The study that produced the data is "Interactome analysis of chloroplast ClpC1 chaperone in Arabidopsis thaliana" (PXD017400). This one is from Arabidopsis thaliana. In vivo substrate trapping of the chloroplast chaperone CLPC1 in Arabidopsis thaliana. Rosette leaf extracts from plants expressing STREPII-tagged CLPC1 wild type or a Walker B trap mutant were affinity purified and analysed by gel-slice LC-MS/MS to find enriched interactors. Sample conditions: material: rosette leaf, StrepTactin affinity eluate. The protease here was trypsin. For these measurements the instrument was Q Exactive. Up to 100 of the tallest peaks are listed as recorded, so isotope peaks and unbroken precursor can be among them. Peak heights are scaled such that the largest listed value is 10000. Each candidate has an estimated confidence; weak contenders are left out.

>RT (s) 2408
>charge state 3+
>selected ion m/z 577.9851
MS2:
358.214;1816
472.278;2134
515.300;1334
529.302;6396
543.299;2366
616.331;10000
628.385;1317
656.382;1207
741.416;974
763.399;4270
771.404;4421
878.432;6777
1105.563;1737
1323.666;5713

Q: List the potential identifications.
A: VVPIFAGGLDFSGPVEK
ID confidence: 0.99

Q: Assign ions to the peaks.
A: 472.278 [y4+] | 529.302 [y5+] | 616.331 [y6+] | 763.399 [y7+] | 878.432 [y8+] | 1105.563 [y11+] | 1323.666 [y13+] | 358.214 [PIF internal] | 543.299 [PIFAGG internal]

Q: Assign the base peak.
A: Ion: y6+. m/z: 616.331. Corresponds to the last 6 residues (SGPVEK), charge 1+.

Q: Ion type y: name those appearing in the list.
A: y4, y5, y6, y7, y8, y11 and y13.